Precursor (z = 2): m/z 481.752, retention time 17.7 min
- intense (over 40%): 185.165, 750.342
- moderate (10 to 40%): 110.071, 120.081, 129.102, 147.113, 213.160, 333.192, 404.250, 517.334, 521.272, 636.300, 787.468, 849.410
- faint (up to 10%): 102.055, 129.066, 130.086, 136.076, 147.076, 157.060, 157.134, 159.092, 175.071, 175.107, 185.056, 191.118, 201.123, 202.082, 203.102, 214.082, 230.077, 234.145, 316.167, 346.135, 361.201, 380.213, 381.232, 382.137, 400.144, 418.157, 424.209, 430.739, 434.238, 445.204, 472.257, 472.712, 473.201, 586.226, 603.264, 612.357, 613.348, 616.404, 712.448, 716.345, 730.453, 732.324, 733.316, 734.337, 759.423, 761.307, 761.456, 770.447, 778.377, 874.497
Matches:
* LVNDSTWK, 99%
Chemical formula: C43H67N11O14 | Share of listed intensity explained: 61% | Species: Cellulophaga lytica | Stretches of unproven order: none
Labelled peaks:
| m/z | ion |
|---|---|
| 129.102 | y1-H2O |
| 130.086 | y1-NH3 |
| 147.113 | y1 |
| 159.092 | imm. W |
| 185.165 | a2 |
| 202.082 | int. ND-CO |
| 213.160 | b2 |
| 230.077 | int. ND |
| 316.167 | y2-NH3 |
| 333.192 | y2 |
| 418.157 | int. NDST |
| 434.238 | y3 |
| 521.272 | y4 |
| 636.300 | y5 |
| 732.324 | y6-H2O |
| 733.316 | y6-NH3 |
| 750.342 | y6 |
| 849.410 | y7 |

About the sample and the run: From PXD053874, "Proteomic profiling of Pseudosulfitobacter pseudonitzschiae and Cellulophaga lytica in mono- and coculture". Species in the dataset: Cellulophaga lytica and Pseudosulfitobacter pseudonitzschiae. Sample conditions: material: cells from agar colonies; medium: RMAR agar (1.2% agar). Digested with trypsin. The peptide ions were fragmented by HCD; the mass spectrometer was Orbitrap Exploris 480.